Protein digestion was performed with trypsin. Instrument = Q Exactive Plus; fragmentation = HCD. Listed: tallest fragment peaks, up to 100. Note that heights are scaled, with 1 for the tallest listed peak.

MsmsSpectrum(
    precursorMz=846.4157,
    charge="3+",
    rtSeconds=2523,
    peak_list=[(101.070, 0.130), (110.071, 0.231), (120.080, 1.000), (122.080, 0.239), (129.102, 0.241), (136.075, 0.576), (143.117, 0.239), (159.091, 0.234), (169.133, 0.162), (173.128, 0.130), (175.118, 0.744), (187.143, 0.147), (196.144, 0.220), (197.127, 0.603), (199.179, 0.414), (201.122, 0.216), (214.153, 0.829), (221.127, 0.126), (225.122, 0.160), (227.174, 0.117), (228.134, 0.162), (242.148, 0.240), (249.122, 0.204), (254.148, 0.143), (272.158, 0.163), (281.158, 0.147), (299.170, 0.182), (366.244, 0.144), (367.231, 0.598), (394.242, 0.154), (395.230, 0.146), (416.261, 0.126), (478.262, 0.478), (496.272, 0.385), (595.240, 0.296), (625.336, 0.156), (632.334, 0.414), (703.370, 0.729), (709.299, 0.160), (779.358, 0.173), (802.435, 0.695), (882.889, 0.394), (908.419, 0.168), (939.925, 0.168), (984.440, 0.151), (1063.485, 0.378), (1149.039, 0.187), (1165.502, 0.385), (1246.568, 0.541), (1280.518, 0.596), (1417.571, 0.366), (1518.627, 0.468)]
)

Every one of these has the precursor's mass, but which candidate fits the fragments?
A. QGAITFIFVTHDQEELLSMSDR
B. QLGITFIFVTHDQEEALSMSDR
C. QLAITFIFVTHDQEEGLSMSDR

B, peptide QLGITFIFVTHDQEEALSMSDR. Matched ions (b and y): 2 for A, 12 for B and 3 for C.

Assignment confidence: 99%
Marked peaks:
175.12  y1
595.24  y5
779.36  y7
908.42  y8
1165.50  y10
1280.52  y11
1417.57  y12
709.30  y12²⁺
1518.63  y13
882.89  y15²⁺
1063.49  y18²⁺
242.15  b2
299.17  b3
225.12  b2-NH3
281.16  b3-H2O
394.24  b4-H2O
395.23  b4-NH3
496.27  b5-NH3
101.07  a1
214.15  a2
173.13  int(VT-CO)
201.12  int(VT)
221.13  int(TF-CO)
249.12  int(TF)
254.15  int(GIT-H2O)
272.16  int(GIT)
110.07  imm. H
120.08  imm. F